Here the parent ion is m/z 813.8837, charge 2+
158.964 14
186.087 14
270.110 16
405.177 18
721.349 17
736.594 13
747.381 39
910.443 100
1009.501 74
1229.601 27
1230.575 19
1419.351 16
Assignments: 910.443 y7, 1009.501 y8, 747.381 y6, 1229.601 y10, 721.349 y12(2+), 270.110 int(PDG), 186.087 b2
Possible peptides:
  ANPDGYVYTQTQNR 90%
Elemental formula: C69H103N21O25 | Calculated mass: 1625.7434 Da | Mass error: +5.8 ppm | Bond coverage: 5 of 13 | Neutral mass: 1625.753 Da | Specificity: one end was not made by the enzyme

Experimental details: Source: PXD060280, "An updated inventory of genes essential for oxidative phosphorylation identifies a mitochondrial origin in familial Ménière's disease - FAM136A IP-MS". Species of origin: Homo sapiens. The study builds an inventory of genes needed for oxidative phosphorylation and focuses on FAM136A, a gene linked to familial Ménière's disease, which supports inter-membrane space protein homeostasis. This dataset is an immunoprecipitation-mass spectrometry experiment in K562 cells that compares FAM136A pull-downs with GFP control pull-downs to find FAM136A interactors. Digestion protease: trypsin. MS/MS on Orbitrap Exploris 480, fragmentation by HCD.